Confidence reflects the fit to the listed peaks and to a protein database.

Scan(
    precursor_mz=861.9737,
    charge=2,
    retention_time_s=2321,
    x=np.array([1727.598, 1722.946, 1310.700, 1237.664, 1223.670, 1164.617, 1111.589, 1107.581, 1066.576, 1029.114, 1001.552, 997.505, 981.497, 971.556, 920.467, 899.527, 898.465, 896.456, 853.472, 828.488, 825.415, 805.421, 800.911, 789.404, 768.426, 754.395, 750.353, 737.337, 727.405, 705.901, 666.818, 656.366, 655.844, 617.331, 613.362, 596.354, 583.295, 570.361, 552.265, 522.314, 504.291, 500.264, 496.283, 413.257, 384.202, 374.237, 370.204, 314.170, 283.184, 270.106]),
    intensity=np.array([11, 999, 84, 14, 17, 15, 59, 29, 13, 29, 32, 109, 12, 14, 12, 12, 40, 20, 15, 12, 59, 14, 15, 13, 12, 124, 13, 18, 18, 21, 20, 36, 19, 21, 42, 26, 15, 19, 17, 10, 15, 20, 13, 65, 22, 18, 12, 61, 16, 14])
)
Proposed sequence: AELVSLITAAHNENIK (prob. 0.99)
PTMs: none; Molecular formula: C75H127N21O25; Cleavages seen: 10 of 15; Taxon: Flavobacterium johnsoniae; Precursor neutral mass: 1721.933 Da
Marked peaks:
* 374.24 = y3
* 617.33 = y5
* 754.40 = y6
* 825.42 = y7
* 896.46 = y8
* 997.51 = y9
* 1223.67 = y11
* 1310.70 = y12
* 655.84 = y12++
* 314.17 = b3
* 500.26 = b5
* 613.36 = b6
* 853.47 = prec-NH3++

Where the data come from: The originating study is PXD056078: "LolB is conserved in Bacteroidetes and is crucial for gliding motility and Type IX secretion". The sample was obtained from Flavobacterium johnsoniae. The proteins had been digested by trypsin. Which instrument? timsTOF Pro.